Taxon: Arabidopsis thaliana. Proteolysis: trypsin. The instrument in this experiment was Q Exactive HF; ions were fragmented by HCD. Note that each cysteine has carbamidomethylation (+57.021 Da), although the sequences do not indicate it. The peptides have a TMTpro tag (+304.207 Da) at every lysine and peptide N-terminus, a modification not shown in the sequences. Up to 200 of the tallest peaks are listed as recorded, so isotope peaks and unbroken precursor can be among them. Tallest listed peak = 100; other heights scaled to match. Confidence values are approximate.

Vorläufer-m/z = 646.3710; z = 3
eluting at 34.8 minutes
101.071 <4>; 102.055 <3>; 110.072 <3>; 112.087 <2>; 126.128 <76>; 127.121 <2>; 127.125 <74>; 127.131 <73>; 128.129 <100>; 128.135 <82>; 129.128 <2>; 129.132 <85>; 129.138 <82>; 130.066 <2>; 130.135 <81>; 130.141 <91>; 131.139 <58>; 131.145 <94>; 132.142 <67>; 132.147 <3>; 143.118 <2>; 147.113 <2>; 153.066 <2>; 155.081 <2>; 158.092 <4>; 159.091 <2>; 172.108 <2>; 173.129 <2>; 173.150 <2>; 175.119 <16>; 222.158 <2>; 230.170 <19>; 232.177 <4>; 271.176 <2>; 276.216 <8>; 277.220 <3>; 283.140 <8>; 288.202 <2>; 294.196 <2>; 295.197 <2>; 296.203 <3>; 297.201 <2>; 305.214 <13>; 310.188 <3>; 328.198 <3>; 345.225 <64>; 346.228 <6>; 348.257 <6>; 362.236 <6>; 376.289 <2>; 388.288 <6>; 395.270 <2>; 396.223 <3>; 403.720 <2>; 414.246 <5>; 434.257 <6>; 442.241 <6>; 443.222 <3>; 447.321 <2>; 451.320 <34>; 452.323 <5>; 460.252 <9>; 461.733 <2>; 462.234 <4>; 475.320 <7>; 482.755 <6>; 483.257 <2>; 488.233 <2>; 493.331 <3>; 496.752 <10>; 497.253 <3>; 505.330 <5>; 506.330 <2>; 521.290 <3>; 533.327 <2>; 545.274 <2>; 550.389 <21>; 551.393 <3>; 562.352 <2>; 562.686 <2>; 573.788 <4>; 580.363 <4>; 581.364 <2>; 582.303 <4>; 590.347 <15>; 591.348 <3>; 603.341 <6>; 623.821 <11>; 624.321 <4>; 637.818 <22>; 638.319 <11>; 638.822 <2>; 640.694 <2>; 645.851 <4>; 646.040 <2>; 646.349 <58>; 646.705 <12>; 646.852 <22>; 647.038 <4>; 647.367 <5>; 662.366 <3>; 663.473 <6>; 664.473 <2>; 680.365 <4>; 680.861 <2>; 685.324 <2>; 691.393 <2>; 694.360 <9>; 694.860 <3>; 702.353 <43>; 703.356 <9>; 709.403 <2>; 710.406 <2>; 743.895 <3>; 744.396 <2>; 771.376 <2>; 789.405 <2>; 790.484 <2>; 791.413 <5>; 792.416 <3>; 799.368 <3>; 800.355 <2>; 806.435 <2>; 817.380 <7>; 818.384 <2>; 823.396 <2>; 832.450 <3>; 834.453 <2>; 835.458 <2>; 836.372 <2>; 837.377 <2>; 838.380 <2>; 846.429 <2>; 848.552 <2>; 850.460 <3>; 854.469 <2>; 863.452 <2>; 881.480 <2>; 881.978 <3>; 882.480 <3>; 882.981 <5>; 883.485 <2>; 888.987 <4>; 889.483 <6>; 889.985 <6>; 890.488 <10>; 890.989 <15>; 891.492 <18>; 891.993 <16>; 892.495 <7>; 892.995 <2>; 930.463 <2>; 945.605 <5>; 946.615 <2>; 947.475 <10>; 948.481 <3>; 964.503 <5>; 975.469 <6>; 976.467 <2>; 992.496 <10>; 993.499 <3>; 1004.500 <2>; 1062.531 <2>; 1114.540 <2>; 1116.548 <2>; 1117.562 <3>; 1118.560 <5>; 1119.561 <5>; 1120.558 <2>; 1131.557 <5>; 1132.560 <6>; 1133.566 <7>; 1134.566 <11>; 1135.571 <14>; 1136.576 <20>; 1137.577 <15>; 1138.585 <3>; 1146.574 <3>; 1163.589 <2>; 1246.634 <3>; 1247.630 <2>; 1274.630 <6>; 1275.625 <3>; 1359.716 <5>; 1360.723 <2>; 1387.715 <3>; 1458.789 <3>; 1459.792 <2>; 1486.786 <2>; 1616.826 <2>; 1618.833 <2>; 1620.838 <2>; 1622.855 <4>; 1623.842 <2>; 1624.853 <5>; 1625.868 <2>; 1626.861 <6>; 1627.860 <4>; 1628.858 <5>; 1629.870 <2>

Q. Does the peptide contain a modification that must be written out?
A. No, none.

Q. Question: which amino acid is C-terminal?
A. Lysine, symbol K.

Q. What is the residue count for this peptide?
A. The peptide has 12 residues.

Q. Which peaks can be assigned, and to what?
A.
y1 +K: 451.320
y2 +V: 550.389
y3 +I: 663.473
y5 +GQ: 848.552
y6 +P: 945.605
b4: 806.435
b4(2+): 403.720
b5 +G: 863.452
b6 +E: 992.496
b6(2+): 496.752
b7(2+) +P: 545.274
b8 +G: 1146.574
b8(2+): 573.788
b9 +Q: 1274.630
b9(2+): 637.818
b10 +I: 1387.715
b10(2+): 694.360
b11 +V: 1486.786
b11(2+): 743.895
b4-NH3: 789.405
b5-NH3: 846.429
b6-NH3: 975.469
a5: 835.458
a6: 964.503
a9: 1246.634
a10: 1359.716
a11: 1458.789
precursor-NH3(3+): 640.694
int. PGQ: 283.140
int. PGQI: 396.223
immonium Q: 101.071
immonium E: 102.055
immonium R-NH3: 112.087
intact tag: 305.214
reporter ion: 126.128
reporter ion: 127.121
reporter ion: 127.125
reporter ion: 127.131
reporter ion: 128.129
reporter ion: 128.135
reporter ion: 129.128
reporter ion: 129.132
reporter ion: 129.138
reporter ion: 130.135
reporter ion: 130.141
reporter ion: 131.139
reporter ion: 131.145
reporter ion: 132.142
reporter ion: 132.147
y1 iso1: 452.323
b6(2+) iso1: 497.253
y2 iso1: 551.393
b9(2+) iso1: 638.319
b9(2+) iso2: 638.822
y3 iso1: 664.473
b10(2+) iso1: 694.860
b11(2+) iso1: 744.396
y6 iso1: 946.615
b6-NH3 iso1: 976.467
b6 iso1: 993.499
a9 iso1: 1247.630
b9 iso1: 1275.625
a10 iso1: 1360.723
a11 iso1: 1459.792

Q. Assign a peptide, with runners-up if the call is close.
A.
1. SREEGEPGQIVK - 0.98

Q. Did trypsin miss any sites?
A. No cut occurred after R2, so the count is 1.